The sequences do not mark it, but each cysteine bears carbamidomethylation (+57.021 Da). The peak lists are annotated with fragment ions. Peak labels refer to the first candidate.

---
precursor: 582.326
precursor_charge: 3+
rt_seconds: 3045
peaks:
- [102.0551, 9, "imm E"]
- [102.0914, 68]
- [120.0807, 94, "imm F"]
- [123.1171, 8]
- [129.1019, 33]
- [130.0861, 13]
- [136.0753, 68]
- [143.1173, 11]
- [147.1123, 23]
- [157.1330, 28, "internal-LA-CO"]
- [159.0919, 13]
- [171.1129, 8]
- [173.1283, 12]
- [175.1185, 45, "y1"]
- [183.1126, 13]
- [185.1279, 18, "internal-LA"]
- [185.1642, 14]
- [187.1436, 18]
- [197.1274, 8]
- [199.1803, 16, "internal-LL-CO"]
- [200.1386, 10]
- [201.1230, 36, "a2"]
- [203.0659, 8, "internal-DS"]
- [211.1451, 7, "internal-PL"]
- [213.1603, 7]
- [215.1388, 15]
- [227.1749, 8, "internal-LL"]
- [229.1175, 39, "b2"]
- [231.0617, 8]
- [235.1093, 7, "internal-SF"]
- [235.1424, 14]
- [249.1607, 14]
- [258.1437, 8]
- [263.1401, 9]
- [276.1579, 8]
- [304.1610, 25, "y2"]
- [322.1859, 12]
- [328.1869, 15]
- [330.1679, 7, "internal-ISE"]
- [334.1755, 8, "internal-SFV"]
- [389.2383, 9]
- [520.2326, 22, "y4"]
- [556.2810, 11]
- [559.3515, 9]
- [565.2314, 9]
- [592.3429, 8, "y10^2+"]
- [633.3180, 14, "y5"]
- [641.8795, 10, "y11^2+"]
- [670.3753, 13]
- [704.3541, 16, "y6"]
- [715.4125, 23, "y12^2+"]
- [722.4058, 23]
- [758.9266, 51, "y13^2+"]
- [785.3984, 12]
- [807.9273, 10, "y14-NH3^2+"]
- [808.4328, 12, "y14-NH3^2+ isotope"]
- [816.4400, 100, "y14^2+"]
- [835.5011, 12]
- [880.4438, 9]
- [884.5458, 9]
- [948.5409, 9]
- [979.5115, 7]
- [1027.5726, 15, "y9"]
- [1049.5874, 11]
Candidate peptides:
#1 LDSFVRPLLAISEER, probability 0.99
Elemental formula: C78H129N21O24
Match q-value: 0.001
Neutral mass: 1743.956 Da
Order not shown by the fragments: P7-L9, S12-E13

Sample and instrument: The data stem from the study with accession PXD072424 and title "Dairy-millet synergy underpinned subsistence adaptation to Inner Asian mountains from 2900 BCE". Sample conditions: organism: Homo sapiens; material: dental calculus; extract: EDTA demineralization, FASP tryptic digest. The proteins had been digested by trypsin. Acquisition was done on Q Exactive HF.